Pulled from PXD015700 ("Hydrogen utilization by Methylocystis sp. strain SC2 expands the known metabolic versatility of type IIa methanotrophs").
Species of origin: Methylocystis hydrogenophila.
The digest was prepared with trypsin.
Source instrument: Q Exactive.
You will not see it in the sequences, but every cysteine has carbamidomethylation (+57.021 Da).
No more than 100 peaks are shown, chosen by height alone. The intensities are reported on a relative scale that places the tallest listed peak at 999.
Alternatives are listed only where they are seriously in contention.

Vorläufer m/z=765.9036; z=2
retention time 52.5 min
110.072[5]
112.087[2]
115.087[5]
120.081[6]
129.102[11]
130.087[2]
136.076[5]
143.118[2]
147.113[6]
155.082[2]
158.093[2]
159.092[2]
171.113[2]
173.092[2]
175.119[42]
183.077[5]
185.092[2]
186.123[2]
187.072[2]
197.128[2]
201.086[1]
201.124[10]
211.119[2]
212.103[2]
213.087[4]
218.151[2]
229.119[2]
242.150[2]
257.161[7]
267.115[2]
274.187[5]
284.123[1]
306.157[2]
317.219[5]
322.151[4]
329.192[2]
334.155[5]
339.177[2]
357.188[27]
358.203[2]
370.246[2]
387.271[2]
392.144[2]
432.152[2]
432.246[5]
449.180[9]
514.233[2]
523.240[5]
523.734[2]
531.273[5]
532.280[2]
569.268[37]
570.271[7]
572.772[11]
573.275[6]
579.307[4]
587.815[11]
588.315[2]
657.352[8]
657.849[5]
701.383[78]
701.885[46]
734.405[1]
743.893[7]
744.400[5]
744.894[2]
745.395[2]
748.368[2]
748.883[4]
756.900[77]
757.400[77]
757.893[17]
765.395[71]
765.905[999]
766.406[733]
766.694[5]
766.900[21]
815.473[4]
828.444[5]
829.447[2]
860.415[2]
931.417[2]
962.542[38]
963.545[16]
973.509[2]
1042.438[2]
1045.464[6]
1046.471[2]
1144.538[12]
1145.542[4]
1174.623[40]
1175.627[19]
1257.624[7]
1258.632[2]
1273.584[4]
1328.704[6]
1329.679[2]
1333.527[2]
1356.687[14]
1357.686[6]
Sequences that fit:
  EARPDFNTNVIVR (0.99)
PTMs: none
Elemental formula: C66H107N21O21
Calculated monoisotopic mass: 1529.7950 Da
Matched intensity: 90%
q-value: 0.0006
Measured neutral mass: 1529.793 Da
What each peak is:
- imm(R-NH3), 112.087
- imm(F), 120.081
- y1-NH3, 158.093
- a2, 173.092
- y1, 175.119
- b2-H2O, 183.077
- internal PD-CO, 185.092
- b2, 201.086
- internal PD, 213.087
- y2-NH3, 257.161
- y2, 274.187
- a3, 329.192
- b3-H2O, 339.177
- b3, 357.188
- y3-NH3, 370.246
- y3, 387.271
- b9-H2O^2, 514.233
- b9^2, 523.240
- b5, 569.268
- b5 13C, 570.271
- b10^2, 572.772
- b10^2 13C, 573.275
- y10^2, 587.815
- y10^2 13C, 588.315
- y11-NH3^2, 657.352
- y11-NH3^2 13C, 657.849
- y12^2, 701.383
- y12^2 13C, 701.885
- precursor-H2O^2, 756.900
- precursor-H2O^2 13C, 757.400
- precursor^2, 765.905
- precursor^2 13C, 766.406
- y7, 815.473
- y8, 962.542
- y8 13C, 963.545
- b9, 1045.464
- b9 13C, 1046.471
- b10, 1144.538
- b10 13C, 1145.542
- y10, 1174.623
- y10 13C, 1175.627
- b11, 1257.624
- b11 13C, 1258.632
- a12, 1328.704
- b12, 1356.687
- b12 13C, 1357.686